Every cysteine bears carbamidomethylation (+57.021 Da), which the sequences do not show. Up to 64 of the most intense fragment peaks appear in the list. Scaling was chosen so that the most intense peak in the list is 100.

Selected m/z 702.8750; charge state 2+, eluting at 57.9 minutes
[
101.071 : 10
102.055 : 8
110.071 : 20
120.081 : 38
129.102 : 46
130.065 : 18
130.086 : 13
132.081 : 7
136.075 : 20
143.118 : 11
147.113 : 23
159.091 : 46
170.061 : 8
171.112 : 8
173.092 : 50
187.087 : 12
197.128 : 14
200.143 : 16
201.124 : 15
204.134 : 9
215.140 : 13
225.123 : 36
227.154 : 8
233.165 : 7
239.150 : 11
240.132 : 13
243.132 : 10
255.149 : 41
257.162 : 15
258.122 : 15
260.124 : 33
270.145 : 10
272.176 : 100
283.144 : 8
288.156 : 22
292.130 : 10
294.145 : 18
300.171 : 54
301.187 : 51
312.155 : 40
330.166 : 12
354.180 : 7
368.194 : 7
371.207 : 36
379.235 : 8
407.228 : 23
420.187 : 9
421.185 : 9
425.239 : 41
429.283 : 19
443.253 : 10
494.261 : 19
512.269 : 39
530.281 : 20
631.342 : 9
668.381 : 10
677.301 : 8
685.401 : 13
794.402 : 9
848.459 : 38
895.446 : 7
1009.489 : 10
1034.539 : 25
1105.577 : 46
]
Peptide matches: {"WLAWYQQKPGK": "secure, 99%"}
Modified residues: none
Molecular formula: C69H97N17O15
Calculated mass: 1403.7350 Da
Precursor mass error: +0.3 ppm
Share of listed intensity explained: 42%
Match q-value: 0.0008
Precursor neutral mass: 1403.735 Da
Peptide ends: one end was not made by the enzyme
Residues the ladder does not order: W1-L2
Matched peaks: immonium Q at 101.071, y1-H2O at 129.102, y1-NH3 at 130.086, immonium Y at 136.075, y1 at 147.113, immonium W at 159.091, y2 at 204.134, a2 at 272.176, b2 at 300.171, y3 at 301.187, b3 at 371.207, int YQQ at 420.187, int AWY at 421.185, y4 at 429.283, y6 at 685.401, y7 at 848.459, y8 at 1034.539, y9 at 1105.577

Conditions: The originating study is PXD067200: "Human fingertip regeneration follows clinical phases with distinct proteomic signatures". Organism of origin: Homo sapiens. Recorded for this sample: material: wound fluid; clinical group: fingertip amputation wound; treatment: silicone finger cap. Digestion was done with trypsin. The experiment used Q Exactive HF as its mass spectrometer.